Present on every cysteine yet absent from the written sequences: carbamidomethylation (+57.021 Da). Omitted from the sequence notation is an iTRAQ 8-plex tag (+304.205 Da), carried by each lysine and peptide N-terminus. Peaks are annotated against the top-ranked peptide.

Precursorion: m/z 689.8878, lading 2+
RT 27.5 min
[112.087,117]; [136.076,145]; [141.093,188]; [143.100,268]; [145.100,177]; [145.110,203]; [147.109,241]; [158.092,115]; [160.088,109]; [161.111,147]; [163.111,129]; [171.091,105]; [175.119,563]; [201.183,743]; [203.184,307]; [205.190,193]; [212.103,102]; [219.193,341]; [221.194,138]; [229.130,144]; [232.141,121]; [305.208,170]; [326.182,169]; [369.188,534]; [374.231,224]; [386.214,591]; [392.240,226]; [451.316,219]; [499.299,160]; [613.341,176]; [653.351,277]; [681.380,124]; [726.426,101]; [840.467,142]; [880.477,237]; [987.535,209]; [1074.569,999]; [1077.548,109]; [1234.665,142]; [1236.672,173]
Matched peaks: 386.21 (y4), 175.12 (y1), 369.19 (y4-NH3), 653.35 (b3), 880.48 (b5), 392.24 (b1), 987.54 (y9), 613.34 (y6), 499.30 (y5), 840.47 (y8), 681.38 (parent-NH3(2+)), 232.14 (y2), 112.09 (immonium R-NH3), 158.09 (y1-NH3), 212.10 (internal PGG), 726.43 (y7)
Candidate sequences:
- SFNINLPGGR: 99%
Formula: C54[13C]7H99N18[15N]O17
Theoretical neutral mass: 1377.7672 Da
Precursor error: -4.4 ppm
Explained intensity: 40%
Protein's organism: Microcystis aeruginosa
Measured neutral mass: 1377.761 Da
Order not fixed by the main ion series: P7-G8

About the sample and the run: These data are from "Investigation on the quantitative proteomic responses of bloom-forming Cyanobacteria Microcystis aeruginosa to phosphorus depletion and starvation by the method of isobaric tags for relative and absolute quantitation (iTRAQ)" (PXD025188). The material is from Microcystis aeruginosa. Experimental condition: strain: FACHB-905; material: cells; medium: BG-11 with varied phosphorus; time: 7 days; mixed conditions: phosphorus 5.4 mg/L (2 replicates), 0.054 mg/L (3 replicates), 0 mg/L (3 replicates); fraction: SCX fraction 5. For digestion, trypsin was used. Fragmentation: HCD; instrument: Q Exactive HF.